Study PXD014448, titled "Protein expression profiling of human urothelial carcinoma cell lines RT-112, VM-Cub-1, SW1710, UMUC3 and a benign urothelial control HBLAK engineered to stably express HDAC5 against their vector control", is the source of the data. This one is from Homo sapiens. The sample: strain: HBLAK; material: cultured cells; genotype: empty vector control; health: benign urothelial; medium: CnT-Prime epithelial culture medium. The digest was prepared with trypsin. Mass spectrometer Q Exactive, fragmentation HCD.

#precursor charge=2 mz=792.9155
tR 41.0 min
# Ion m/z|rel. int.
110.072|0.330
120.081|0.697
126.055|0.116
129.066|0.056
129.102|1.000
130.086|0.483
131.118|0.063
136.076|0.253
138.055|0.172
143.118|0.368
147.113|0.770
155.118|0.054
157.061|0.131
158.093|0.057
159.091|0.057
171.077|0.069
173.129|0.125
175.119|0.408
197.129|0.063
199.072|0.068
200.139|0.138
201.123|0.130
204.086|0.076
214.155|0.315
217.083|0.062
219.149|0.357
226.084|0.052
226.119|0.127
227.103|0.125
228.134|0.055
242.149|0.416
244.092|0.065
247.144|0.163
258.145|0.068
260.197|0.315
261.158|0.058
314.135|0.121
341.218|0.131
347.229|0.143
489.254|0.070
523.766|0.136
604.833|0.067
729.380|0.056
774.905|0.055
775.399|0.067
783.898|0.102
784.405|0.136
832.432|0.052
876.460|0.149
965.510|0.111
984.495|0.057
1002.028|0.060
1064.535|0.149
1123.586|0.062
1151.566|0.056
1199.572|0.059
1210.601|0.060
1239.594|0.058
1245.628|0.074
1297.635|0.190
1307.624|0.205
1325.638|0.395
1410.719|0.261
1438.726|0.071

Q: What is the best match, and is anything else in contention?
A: (ac)-TTSIRQFTSSSSIK
How sure: secure

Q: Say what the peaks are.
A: imm(F) 120.081 | y1-H2O 129.102 | y1-NH3 130.086 | y1 147.113 | b2-H2O 227.103 | y2 260.197 | b3-H2O 314.135 | y3 347.229 | b8^2 489.254 | b9-H2O^2 523.766 | b6 729.380 | precursor-H2O^2 783.898 | precursor-NH3^2 784.405 | b7 876.460 | y9 984.495 | b9 1064.535 | y10-NH3 1123.586 | b10 1151.566 | a12 1297.635 | b12-H2O 1307.624 | b12 1325.638 | a13 1410.719 | b13 1438.726

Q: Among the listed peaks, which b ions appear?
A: b6, b7, b8, b9, b10, b12 and b13.

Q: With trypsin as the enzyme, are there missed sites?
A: Number missed: 1, directly after R5.